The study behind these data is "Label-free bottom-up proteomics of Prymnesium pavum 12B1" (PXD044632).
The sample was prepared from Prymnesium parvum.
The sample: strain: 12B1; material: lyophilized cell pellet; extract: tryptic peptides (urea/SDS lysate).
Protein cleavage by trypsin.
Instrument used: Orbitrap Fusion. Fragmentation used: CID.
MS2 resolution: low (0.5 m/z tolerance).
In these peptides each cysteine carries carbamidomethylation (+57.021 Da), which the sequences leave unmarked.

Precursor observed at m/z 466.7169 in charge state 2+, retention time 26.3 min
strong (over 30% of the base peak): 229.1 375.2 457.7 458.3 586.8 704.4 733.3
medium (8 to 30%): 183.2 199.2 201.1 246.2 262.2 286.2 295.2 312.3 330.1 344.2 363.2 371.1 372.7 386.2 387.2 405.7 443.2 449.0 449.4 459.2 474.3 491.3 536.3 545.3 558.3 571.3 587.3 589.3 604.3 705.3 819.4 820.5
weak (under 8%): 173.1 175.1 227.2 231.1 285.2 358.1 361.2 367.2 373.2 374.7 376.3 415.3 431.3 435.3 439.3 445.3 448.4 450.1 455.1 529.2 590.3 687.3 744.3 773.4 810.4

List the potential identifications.
LDDDVEAR
How sure: firm

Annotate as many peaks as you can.
175.1  y1 +R
246.2  y2 +A
375.2  y3 +E
474.3  y4 +V
589.3  y5 +D
295.2  y5(2+)
704.4  y6 +D
819.4  y7 +D
229.1  b2 +LD
344.2  b3 +D
558.3  b5 +DV
358.1  y3-NH3
571.3  y5-H2O
201.1  a2
431.3  a4
457.7  parent-H2O(2+)
376.3  y3 iso1
590.3  y5 iso1
705.3  y6 iso1

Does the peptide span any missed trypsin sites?
Count: 0.

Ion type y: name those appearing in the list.
y1, y2, y3, y4, y5, y6 and y7.

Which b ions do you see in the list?
b2, b3 and b5.

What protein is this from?
G10 protein (AB1Y20_012518, A0AB34IIN0), residues 179 to 186.